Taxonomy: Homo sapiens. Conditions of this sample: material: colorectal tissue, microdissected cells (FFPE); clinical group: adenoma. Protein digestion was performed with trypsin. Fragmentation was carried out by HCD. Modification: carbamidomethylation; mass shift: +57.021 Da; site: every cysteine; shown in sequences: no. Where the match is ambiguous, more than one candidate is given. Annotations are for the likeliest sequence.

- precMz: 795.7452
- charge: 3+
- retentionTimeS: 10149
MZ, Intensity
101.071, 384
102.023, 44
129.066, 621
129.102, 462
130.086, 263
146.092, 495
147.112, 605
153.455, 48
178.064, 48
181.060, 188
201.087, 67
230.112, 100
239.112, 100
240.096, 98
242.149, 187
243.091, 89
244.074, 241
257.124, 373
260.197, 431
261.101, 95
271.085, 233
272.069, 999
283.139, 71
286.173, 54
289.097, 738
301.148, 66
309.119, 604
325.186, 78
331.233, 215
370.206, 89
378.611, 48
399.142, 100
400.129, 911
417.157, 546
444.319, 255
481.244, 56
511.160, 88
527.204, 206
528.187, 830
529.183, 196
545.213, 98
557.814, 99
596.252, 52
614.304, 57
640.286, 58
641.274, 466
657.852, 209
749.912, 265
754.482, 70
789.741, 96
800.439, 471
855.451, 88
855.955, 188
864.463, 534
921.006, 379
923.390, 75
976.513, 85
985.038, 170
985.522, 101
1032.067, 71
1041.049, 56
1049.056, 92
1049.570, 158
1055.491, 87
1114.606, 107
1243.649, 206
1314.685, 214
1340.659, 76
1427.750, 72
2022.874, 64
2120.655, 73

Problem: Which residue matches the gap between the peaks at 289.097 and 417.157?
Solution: The residue mass of glutamine (Q) is 128.059, which matches the gap of 128.060.

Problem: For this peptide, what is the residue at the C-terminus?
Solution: K, that is, lysine.

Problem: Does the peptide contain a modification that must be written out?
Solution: No, there is none to report.

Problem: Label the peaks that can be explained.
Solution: a1+ 101.071; y1-H2O+ 129.102; y1-NH3+ 130.086; y1+ 147.112; internal-AE 201.087; internal-QT 230.112; internal-QL 242.149; internal-QQ 257.124; y2+ 260.197; a2+ 261.101; b2-H2O+ 271.085; b2-NH3+ 272.069; internal-QTA-H2O 283.139; internal-TAI 286.173; b2+ 289.097; internal-QTA 301.148; y3+ 331.233; internal-QQL 370.206; b3-H2O+ 399.142; b3-NH3+ 400.129; b3+ 417.157; y4+ 444.319; b4-H2O+ 527.204; b4-NH3+ 528.187; b4+ 545.213; y10++ 557.814; b5-H2O+ 640.286; b5-NH3+ 641.274; y12++ 657.852; y14++ 749.912; parent-H2O+++ 789.741; y15++ 800.439; y16-H2O++ 855.451; y16-NH3++ 855.955; y16++ 864.463; y17++ 921.006; y18-NH3++ 976.513; y18++ 985.038; y19++ 1049.056; y10+ 1114.606; y11+ 1243.649; y12+ 1314.685

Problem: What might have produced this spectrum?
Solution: QCQQLQTAIAEAEQRGELALK
Confidence: 99%

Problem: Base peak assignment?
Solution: m/z 272.069 = b2-NH3+; the first 2 residues (QC), charge 1+ after loss of ammonia.

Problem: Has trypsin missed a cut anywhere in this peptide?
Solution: The sequence shows 1: after R15.